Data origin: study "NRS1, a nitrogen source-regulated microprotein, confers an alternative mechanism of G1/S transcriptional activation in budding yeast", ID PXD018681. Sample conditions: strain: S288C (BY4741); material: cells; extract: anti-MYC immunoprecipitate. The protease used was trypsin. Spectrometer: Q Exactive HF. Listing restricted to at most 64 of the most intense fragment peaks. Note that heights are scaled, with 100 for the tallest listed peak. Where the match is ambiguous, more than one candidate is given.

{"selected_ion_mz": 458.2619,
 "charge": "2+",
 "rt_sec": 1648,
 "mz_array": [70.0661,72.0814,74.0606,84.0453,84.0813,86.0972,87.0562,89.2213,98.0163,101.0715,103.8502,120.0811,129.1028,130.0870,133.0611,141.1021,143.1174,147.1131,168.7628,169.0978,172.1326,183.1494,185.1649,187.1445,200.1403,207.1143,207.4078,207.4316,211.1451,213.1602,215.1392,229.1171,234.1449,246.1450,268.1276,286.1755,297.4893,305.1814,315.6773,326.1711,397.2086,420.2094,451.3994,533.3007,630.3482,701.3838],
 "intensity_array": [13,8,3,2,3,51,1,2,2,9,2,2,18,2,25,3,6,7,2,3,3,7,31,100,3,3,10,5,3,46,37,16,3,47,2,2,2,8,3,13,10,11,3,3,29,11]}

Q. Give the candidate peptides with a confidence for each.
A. TLAPLDASK
Chance of being right: 0.99
Other possibilities: none in contention

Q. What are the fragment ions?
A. 187.1445: a2; 86.0972: imm(L/I); 215.1392: b2; 630.3482: y6; 129.1028: y1-H2O; 229.1171: internal LD; 326.1711: internal PLD; 70.0661: imm(P); 420.2094: y4; 701.3838: y7; 397.2086: internal APLD; 305.1814: y3; 183.1494: internal PL-CO; 147.1131: y1; 74.0606: a1; 211.1451: internal PL; 315.6773: y6++; 141.1021: internal AP-CO; 169.0978: internal AP; 84.0813: imm(K-NH3); 234.1449: y2; 130.0870: y1-NH3; 286.1755: b3

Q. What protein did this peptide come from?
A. Branched-chain-amino-acid aminotransferase, cytosolic (BAT2, P47176), residues 2 to 10.

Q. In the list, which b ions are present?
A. b2 and b3.

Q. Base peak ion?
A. At m/z 187.1445 the ion is a2, which denotes the first 2 residues (TL), charge 1+, minus CO.

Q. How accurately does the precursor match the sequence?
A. We calculate m/z 458.2609, so the error is +2.1 ppm.